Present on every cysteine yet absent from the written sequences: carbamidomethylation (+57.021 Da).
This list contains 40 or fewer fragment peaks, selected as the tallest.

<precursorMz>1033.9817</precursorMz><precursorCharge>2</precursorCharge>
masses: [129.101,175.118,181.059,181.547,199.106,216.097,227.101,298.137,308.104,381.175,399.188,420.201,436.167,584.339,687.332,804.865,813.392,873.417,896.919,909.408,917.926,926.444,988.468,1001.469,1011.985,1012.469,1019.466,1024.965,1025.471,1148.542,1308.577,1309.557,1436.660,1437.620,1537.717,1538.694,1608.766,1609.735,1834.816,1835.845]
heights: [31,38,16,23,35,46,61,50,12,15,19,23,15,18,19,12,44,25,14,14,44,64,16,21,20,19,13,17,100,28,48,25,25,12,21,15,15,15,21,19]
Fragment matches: y1 +R = 175.118, y3 +NM = 420.201, y12(2+) = 813.392, y14(2+) +PE = 926.444, b2 +SQ = 216.097, y5-17 = 687.332, y6-17 = 873.417, y7-17 = 1001.469, y8-17 = 1148.542, y9-17 = 1308.577, y10-17 = 1436.660, y11-17 = 1537.717, y12-17 = 1608.766, y12-17(2+) = 804.865, y14-17 = 1834.816, y14-17(2+) = 917.926, prec-18(2+) = 1024.965, prec-17(2+) = 1025.471, int PE-28 = 199.106, int PE = 227.101, int PEA = 298.137, int CF = 308.104, int PEAT = 399.188, int CFQ = 436.167
Candidate: SQPEATKCFQWQRNMR (prob. 0.90)
Chemical formula: C87H135N29O26S2
Theoretical neutral mass: 2065.9574 Da
Explained intensity: 74%
Cleavages seen: 4 of 15
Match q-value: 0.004
Order not shown by the fragments: S1-Q2, P3-E4, A5-R13, N14-M15

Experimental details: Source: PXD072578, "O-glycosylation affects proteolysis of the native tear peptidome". In terms of species, the sample is from Homo sapiens. Conditions of this sample: material: tear fluid; extract: endogenous peptides (10 kDa filtrate). The peptides were not produced by a protease digestion step. Tandem mass spectra were obtained on Orbitrap Eclipse by means of HCD fragmentation.